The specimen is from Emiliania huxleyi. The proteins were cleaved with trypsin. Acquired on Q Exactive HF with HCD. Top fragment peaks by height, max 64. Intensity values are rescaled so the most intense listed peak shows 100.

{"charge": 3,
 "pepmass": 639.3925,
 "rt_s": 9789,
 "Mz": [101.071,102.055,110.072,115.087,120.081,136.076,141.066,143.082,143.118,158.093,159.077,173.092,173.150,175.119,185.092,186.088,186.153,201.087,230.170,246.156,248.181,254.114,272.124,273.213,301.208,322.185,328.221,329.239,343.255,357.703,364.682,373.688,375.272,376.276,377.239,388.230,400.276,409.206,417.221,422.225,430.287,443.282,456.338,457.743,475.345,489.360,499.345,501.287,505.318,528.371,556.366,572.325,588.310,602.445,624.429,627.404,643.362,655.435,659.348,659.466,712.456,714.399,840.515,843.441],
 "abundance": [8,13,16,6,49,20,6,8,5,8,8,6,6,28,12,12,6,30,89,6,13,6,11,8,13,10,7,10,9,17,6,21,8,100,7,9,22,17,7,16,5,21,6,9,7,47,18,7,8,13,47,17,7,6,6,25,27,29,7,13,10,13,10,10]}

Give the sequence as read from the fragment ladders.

Precursor: m/z 639.3925; charge: 3+; neutral mass: 1915.156 Da.

y-ion ladder, read starting at the C-terminus, from H2O plus a proton (19.018):
y1 376.276: +357.258 = K(+229.16)
y2 489.360: +113.084 = L/I
y3 602.445: +113.085 = L/I
y4 659.466: +57.021 = G
Between the last y ion and the whole peptide (MH+): 1256.70 = residues not identified by this step

b ions: N-terminus first, starting mass one proton (1.007):
b1 329.239: +328.232 = V with the terminal +229.16
b2 443.282: +114.043 = N
b3 556.366: +113.084 = L/I
b4 655.435: +99.069 = V
b5 712.456: +57.021 = G
b6 840.515: +128.059 = Q

Between the cleavages of b 840.515 and y 659.466, by the precursor mass: 417.19 = residues not identified by this step

What the steps support is (tmt)-VNLVGQ<gap 417.19>GLLK(tmt); they leave the rest open. I and L are not distinguished.

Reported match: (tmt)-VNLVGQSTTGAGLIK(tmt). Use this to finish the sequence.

417.19 Da is STTGA, whose residues add up to 417.186.
Calculated mass 1915.151 Da; observed 1915.156 Da.

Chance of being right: 0.99
Fragment matches:
mz,ion
376.28,y1
230.17,cleaved tag
556.37,b3
489.36,y2
655.44,b4
443.28,b2
659.47,y4
528.37,a3
186.09,internal GAG
840.52,b6
329.24,b1
712.46,b5
101.07,immonium Q
602.45,y3